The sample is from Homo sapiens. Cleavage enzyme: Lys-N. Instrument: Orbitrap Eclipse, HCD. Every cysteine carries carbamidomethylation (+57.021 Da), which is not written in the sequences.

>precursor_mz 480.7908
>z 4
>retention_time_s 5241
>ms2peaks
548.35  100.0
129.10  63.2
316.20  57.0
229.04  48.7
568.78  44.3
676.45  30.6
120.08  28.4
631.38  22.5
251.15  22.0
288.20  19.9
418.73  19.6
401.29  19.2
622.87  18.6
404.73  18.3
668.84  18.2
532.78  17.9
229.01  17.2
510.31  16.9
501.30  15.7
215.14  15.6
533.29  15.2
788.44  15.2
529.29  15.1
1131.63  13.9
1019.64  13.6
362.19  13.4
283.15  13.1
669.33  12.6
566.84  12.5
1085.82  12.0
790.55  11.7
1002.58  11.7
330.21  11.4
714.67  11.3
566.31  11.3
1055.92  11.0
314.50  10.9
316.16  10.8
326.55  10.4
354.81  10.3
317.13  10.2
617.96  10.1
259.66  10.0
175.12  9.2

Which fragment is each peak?
y1 175.12 | y2 288.20 | y3 401.29 | y4 548.35 | y5 676.45 | y8 1019.64 | y8²⁺ 510.31 | y10²⁺ 631.38 | b5²⁺ 330.21 | b6 788.44 | b8 1002.58 | b9 1131.63 | b9²⁺ 566.31 | y10-NH3²⁺ 622.87 | b4-NH3 529.29 | F immonium 120.08

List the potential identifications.
1. KRNFLELTELKFILR (prob. 99%)

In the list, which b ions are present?
b5, b6, b8 and b9.

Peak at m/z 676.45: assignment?
m/z 676.45 represents y5, namely the last 5 residues (KFILR), charge 1+.

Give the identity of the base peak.
m/z 548.35 = y4; the last 4 residues (FILR), charge 1+.